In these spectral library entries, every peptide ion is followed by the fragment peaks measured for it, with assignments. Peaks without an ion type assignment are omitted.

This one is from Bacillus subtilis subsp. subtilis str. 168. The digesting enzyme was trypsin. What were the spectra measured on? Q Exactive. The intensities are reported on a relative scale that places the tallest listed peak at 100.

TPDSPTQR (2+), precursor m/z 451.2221
157.097 4 "internal SP-CO" | 158.093 10 "y1-NH3" | 171.113 34 "a2" | 175.119 100 "y1" | 185.094 14 "internal SP" | 199.109 14 "b2"
213.088 27 "internal PD" | 296.125 3 "b3-H2O" | 300.120 10 "internal PDS" | 303.178 4 "y2" | 314.136 5 "b3" | 400.701 17 "y7^2"
484.255 7 "y4-NH3" | 501.279 38 "y4" | 588.312 56 "y5" | 703.340 50 "y6"
Est. probability: 99%

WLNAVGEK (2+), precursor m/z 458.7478
129.102 57 "y1-H2O" | 130.087 31 "y1-NH3" | 147.113 47 "y1" | 159.091 100 "Imm-W" | 272.175 86 "a2" | 333.176 37 "y3"
432.246 25 "y4" | 503.282 27 "y5" | 617.323 55 "y6" | 730.412 31 "y7"
Est. probability: 99%

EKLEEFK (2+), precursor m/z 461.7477
101.108 2 "Imm-K" | 102.055 4 "a1" | 120.081 11 "Imm-F" | 129.102 100 "y1-H2O" | 130.087 17 "y1-NH3" | 147.113 27 "y1"
215.140 3 "internal LE-CO" | 240.134 25 "b2-H2O" | 242.186 1 "internal KL" | 243.133 8 "internal LE" | 258.145 2 "b2" | 276.170 4 "y2-H2O"
294.181 31 "y2" | 353.220 6 "b3-H2O" | 371.229 2 "b3" | 372.175 7 "internal LEE" | 405.214 10 "y3-H2O" | 423.225 7 "y3"
482.260 2 "b4-H2O" | 534.253 5 "y4-H2O" | 552.266 11 "y4" | 611.303 1 "b5-H2O" | 665.351 25 "y5" | 793.444 3 "y6"
Est. probability: 99%

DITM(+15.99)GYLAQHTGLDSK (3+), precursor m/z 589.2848
101.072 1 "Imm-Q" | 104.053 4 "Imm-M" | 110.072 4 "Imm-H" | 129.102 20 "y1-H2O" | 136.076 30 "Imm-Y" | 201.124 100 "a2"
229.119 12 "b2" | 234.145 16 "y2" | 312.155 6 "b3-H2O" | 330.168 4 "b3" | 368.128 3 "internal M(+15.99)GY" | 519.272 1 "y5"
620.325 1 "y6" | 757.382 4 "y7" | 956.467 3 "y9" | 1069.560 1 "y10"
Est. probability: 99%